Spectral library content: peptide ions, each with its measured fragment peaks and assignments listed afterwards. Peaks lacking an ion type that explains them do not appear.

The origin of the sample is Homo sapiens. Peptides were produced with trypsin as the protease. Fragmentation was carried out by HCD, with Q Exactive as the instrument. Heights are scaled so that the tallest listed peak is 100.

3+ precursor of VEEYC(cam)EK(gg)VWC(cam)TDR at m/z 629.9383
102.056 19 imm. E
133.044 17 imm. C(cam)
136.076 35 imm. Y
159.092 23 imm. W
175.119 60 y1
201.124 100 a2
229.119 64 b2
259.093 10 internal EE
262.086 8 internal C(cam)T
290.081 10 internal C(cam)E
290.146 9 y2
342.214 9 internal K(gg)V
358.162 13 b3
369.156 10 y5++
372.189 7 internal EK(gg)
391.194 22 y3
532.220 10 internal C(cam)EK(gg)
551.226 62 y4
737.306 99 y5
836.374 38 y6
1078.519 11 y7
Confidence in the match: near certain

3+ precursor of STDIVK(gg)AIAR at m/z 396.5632
161.092 36 a2
171.077 25 b2-H2O
175.119 38 y1
189.087 29 b2
246.156 44 y2
286.104 28 b3-H2O
304.114 29 b3
359.241 41 y3
386.246 16 y6++
430.278 100 y4
672.417 29 y5
771.483 18 y6
Confidence in the match: near certain

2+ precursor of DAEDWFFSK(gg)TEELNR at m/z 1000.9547
102.056 8 imm. E
120.081 22 imm. F
159.077 50 a2
159.092 66 imm. W
175.119 34 y1
187.072 79 b2
201.087 8 internal AE
227.067 13 internal ED-H2O
245.077 36 internal ED
272.136 9 y2-NH3
274.119 20 internal DW-CO
289.162 35 y2
298.104 9 b3-H2O
302.114 47 internal DW
306.160 20 internal WF-CO
316.115 52 b3
334.157 14 internal WF
402.247 43 y3
431.141 78 b4
449.184 16 internal DWF
531.290 40 y4
589.227 28 a5
617.222 38 b5
619.315 8 y9++
660.333 31 y5
692.847 8 y10++
761.381 73 y6
764.290 19 b6
1003.519 34 y7
1090.552 93 y8
1237.620 100 y9
1384.689 56 y10
Confidence in the match: near certain

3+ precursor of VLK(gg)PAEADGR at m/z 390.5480
102.056 15 imm. E
175.119 28 y1
185.165 44 a2
213.160 15 b2
232.141 100 y2
347.168 33 y3
418.206 35 y4
455.298 16 b3
547.249 16 y5
715.338 31 y7
Confidence in the match: near certain